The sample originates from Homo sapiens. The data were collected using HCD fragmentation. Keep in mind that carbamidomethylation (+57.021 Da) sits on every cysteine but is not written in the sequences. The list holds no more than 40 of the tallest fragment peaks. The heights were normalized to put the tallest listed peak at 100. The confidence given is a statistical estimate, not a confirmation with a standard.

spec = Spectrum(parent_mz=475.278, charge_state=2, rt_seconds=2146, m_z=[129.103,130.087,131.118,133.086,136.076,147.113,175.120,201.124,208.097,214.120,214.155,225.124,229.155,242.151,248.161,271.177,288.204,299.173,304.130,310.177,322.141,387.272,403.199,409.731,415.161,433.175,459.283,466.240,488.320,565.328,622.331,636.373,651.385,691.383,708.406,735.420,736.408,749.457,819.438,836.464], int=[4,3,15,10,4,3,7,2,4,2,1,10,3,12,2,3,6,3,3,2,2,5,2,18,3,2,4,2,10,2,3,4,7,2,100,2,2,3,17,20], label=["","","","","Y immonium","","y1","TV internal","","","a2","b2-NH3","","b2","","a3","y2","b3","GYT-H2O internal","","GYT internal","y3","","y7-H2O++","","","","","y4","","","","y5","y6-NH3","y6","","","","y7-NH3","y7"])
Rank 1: IQGYTVLR
Probability correct: 99%
PTMs: none
Molecular formula: C43H72N12O12
Calculated monoisotopic mass: 948.5393 Da
Share of listed intensity explained: 75%
Protein: Beta-galactosidase-1-like protein 2 (GLB1L2, Q8IW92)
Organism: Homo sapiens
Stretches of unproven order: none